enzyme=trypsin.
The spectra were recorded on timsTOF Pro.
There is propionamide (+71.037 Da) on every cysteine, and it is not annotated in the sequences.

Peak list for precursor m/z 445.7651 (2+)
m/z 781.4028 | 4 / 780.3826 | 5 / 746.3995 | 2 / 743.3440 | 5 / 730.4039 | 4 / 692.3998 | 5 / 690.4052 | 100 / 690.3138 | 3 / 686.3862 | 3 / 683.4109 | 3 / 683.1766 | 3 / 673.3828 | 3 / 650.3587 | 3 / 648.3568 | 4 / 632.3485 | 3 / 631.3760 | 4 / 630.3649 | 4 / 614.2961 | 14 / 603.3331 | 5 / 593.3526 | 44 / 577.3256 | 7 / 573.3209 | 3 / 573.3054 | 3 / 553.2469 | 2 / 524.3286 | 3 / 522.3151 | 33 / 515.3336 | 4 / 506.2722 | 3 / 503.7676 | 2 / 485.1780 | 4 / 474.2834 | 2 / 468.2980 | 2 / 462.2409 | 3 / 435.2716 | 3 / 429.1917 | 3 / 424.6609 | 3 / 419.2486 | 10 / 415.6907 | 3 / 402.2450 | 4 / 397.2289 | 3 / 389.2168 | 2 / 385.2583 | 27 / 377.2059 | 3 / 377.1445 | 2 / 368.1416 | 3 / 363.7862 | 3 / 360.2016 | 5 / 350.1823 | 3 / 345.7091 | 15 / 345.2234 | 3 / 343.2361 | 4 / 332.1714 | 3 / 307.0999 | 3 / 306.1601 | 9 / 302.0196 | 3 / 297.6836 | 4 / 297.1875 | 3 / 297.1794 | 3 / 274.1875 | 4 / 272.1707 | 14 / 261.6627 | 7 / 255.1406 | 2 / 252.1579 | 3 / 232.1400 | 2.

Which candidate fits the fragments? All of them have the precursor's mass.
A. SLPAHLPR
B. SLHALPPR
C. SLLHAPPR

Candidate A, SLPAHLPR. Matching b and y ions: 10 for A, 4 for B and 5 for C.

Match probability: 99%
Matched peaks:
- 255.14: y2-NH3
- 261.66: y4 2+
- 272.17: y2
- 297.18: y5 2+
- 345.71: y6 2+
- 385.26: y3
- 402.25: y7 2+
- 506.27: b5
- 522.32: y4
- 593.35: y5
- 673.38: y6-NH3
- 690.41: y6